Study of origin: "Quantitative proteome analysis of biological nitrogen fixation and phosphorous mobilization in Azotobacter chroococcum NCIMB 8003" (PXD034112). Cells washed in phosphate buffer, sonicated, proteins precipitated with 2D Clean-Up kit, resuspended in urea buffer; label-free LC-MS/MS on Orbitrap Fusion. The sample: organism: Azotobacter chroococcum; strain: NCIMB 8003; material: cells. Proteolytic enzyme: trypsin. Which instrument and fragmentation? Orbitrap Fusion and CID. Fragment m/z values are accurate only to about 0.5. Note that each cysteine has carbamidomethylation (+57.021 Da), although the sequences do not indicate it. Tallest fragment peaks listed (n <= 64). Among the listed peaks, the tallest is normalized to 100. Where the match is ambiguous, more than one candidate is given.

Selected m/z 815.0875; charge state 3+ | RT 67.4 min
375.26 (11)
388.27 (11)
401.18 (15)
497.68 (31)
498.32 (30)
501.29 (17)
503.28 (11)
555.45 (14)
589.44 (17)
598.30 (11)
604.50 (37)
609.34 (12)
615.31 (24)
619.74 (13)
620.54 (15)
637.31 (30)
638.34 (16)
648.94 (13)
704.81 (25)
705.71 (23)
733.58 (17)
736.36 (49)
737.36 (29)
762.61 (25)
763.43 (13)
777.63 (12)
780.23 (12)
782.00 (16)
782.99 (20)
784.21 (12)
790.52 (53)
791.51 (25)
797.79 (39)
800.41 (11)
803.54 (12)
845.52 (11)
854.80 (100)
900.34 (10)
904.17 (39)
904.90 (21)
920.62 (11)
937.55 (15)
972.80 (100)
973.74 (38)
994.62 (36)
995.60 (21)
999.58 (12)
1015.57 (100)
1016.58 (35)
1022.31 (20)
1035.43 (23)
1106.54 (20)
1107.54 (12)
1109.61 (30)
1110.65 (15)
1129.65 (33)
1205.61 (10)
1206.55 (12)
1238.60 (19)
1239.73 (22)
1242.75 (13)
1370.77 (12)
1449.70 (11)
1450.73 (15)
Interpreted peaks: {"375.26": "y_3 +LSR", "503.28": "y_4 +K", "604.50": "y_5 +T", "733.58": "y_6 +E", "790.52": "y_7 +G", "937.55": "y_8 +F", "994.62": "y_9 +G", "1109.61": "y_10 +D", "555.45": "y_10^2", "1238.60": "y_11 +E", "619.74": "y_11^2", "704.81": "y_13^2 +AV", "762.61": "y_14^2 +D", "854.80": "y_16^2 +AL", "904.17": "y_17^2 +V", "972.80": "y_18^2 +H", "648.94": "y_18^3", "1022.31": "y_19^2 +V", "401.18": "b_4", "637.31": "b_6 +VH", "736.36": "b_7 +V", "1106.54": "b_11", "1205.61": "b_12 +V", "1449.70": "b_14 +ED", "845.52": "y_16-H2O^2", "609.34": "a_6", "920.62": "b_9 or b_18^2", "1035.43": "b_10 or b_20^2", "638.34": "b_6 13C", "737.36": "b_7 13C", "791.51": "y_7 13C", "995.60": "y_9 13C", "1107.54": "b_11 13C", "1110.65": "y_10 13C"}
Best match: VGDEVHVALDAVEDGFGETKLSR
Estimated confidence: 0.99
Other candidates: none
Modified residues: none
Calculated monoisotopic mass: 2442.2027 Da
Error: +15.5 ppm
Share of listed intensity explained: 58%
Backbone bonds with an ion: 16 of 22
Neutral mass: 2442.241 Da
Order not shown by the fragments: V1-E4, A8-L9, L21-R23